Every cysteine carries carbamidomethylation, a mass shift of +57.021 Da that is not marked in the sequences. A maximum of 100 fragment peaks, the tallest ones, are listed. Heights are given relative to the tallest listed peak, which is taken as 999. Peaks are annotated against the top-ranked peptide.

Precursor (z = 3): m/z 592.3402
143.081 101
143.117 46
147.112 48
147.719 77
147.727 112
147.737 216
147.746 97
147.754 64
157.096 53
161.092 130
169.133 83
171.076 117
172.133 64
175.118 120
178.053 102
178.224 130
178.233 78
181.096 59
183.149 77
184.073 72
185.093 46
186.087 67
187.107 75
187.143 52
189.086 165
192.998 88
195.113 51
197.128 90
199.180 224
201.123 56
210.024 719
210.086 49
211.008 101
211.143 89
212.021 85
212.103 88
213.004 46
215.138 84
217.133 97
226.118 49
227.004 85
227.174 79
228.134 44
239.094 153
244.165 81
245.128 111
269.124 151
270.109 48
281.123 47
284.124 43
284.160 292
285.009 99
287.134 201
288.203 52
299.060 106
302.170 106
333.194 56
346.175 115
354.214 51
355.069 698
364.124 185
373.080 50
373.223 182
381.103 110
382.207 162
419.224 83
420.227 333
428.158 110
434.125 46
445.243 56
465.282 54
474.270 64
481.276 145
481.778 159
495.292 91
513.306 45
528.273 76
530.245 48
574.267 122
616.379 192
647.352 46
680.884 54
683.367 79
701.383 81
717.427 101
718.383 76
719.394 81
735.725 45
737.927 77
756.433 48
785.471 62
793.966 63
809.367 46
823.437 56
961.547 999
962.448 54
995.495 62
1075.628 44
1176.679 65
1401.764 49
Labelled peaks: 147.112 is y1, 161.092 is a2, 171.076 is b2-H2O, 189.086 is b2, 244.165 is y2, 269.124 is int(GQT-H2O), 284.160 is b3-H2O, 287.134 is int(GQT), 302.170 is b3, 346.175 is int(PFT), 373.223 is int(PFK), 474.270 is int(TPFK), 481.276 is y8²⁺, 481.778 is y8²⁺+i, 616.379 is y5, 680.884 is y12²⁺, 683.367 is b7-H2O, 701.383 is b7, 717.427 is y6, 793.966 is y14²⁺, 961.547 is y8
Putative peptide: STLIGQTIPFTPFKPK - 0.99
Modified residues: none
Monoisotopic mass: 1774.0029 Da
Explained intensity: 31%
Backbone bonds with an ion: 9 of 15
Precursor neutral mass: 1773.999 Da
Specificity: one end was not made by the enzyme

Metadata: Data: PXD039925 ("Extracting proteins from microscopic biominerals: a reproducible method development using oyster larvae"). Derived from Magallana hongkongensis. Method development for extracting proteins from microscopic biominerals, using the larval shells of the Hong Kong oyster. Shell proteins were extracted and analysed by bottom-up proteomics to establish a reproducible workflow. Recorded for this sample: material: larval shell; time: larva. The digest was prepared with trypsin. MS/MS on Orbitrap Fusion Lumos, fragmentation by HCD.